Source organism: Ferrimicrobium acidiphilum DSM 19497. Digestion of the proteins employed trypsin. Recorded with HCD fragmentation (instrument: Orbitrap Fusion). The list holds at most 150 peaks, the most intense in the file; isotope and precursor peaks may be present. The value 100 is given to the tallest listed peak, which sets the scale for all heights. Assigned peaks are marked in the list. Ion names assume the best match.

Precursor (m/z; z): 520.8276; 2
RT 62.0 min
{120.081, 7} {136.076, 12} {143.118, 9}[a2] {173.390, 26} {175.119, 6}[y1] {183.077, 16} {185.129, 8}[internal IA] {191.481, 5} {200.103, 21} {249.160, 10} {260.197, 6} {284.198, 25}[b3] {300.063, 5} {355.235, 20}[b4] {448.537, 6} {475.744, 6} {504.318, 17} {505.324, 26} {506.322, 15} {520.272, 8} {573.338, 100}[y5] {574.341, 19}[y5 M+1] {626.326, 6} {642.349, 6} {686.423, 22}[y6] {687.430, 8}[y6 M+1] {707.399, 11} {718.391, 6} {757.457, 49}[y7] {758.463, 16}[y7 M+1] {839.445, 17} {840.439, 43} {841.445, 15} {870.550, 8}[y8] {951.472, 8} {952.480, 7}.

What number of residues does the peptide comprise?
Its length is 10 residues.

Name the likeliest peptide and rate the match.
- GLIAIPTSIR | 99%